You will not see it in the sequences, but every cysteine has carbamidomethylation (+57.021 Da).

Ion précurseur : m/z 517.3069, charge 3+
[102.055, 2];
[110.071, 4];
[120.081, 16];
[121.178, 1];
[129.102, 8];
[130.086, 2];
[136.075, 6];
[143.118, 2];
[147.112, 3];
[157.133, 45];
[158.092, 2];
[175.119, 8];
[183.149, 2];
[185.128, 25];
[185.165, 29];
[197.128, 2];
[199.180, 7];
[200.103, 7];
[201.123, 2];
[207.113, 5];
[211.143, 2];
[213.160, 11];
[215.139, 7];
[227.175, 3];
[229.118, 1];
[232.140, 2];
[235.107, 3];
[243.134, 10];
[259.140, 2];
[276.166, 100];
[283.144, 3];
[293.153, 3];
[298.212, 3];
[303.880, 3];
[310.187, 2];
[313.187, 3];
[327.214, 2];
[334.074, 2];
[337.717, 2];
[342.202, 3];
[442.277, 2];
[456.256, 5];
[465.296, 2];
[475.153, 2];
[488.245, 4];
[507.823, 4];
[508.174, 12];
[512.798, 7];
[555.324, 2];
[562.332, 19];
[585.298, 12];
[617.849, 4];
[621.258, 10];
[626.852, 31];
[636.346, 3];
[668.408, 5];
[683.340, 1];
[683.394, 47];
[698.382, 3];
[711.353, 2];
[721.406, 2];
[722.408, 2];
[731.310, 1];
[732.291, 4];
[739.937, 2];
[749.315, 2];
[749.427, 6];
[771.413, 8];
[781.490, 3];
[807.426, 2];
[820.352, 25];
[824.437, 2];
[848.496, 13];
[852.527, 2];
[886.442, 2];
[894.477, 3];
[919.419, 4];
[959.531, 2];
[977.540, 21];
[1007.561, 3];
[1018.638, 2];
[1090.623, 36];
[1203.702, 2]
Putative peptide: ALLEVLGRLPPDTR - 99%
Calculated mass: 1548.8988 Da
Precursor mass error: +0.1 ppm
Explained intensity: 62%
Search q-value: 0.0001
Source protein: Hydroxyacylglutathione hydrolase, mitochondrial (HAGH, Q16775)
Protein positions: 203-216
Taxon: Homo sapiens
Residues the ladder does not order: G7-R8, P11-D12
Labelled peaks: y1 +R (175.12) | y2 +T (276.17) | y4 +PD (488.25) | y5 +P (585.30) | y5²⁺ (293.15) | y6 +L (698.38) | y8²⁺ +GR (456.26) | y9²⁺ +L (512.80) | y10²⁺ +V (562.33) | y11²⁺ +E (626.85) | y12²⁺ +L (683.39) | y13²⁺ +L (739.94) | b2 +AL (185.13) | b3 +L (298.21) | b8 (852.53) | y1-NH3 (158.09) | y2-NH3 (259.14) | y8-NH3 (894.48) | y9-NH3 (1007.56) | y11-H2O²⁺ (617.85) | a2 (157.13) | internal LP-CO (183.15) | internal VL-CO (185.17) | internal LL-CO (199.18) | internal EV-CO (201.12) | internal LP (211.14) | internal VL (213.16) | internal LE-CO (215.14) | internal LL (227.18) | internal EV (229.12) | internal LE (243.13) | internal LGR (327.21) | internal LEV (342.20) | E immonium (102.06)

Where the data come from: Sample: Homo sapiens. Proteins were proteolysed with trypsin. Instrument: Q Exactive, HCD.